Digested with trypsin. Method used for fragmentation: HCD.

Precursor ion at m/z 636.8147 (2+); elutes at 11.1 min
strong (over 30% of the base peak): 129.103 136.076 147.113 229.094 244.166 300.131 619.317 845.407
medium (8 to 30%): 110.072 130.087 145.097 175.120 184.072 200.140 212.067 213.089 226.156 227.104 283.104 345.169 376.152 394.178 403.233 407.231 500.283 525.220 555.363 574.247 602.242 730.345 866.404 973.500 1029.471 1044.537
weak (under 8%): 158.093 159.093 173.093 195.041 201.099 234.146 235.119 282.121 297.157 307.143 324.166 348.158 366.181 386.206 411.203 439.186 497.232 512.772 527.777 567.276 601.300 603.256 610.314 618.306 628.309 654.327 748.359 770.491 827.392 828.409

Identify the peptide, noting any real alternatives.
NNAKPEPDYPK
Probability correct: 99%
Other contenders: none

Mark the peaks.
m/z 129.103: y_1-H2O
m/z 130.087: y_1-NH3
m/z 136.076: imm(Y)
m/z 147.113: y_1
m/z 200.140: int AK
m/z 201.099: a_2
m/z 212.067: b_2-NH3
m/z 213.089: int PD
m/z 226.156: y_2-H2O
m/z 227.104: int PE
m/z 229.094: b_2
m/z 244.166: y_2
m/z 282.121: b_3-H2O
m/z 283.104: b_3-NH3
m/z 300.131: b_3
m/z 376.152: int PDY
m/z 407.231: y_3
m/z 411.203: b_4-NH3
m/z 439.186: int PEPD
m/z 601.300: y_5-H2O
m/z 619.317: y_5
m/z 628.309: prec-NH3++
m/z 654.327: b_6
m/z 730.345: y_6-H2O
m/z 748.359: y_6
m/z 827.392: y_7-H2O
m/z 845.407: y_7
m/z 866.404: b_8
m/z 973.500: y_8
m/z 1029.471: b_9
m/z 1044.537: y_9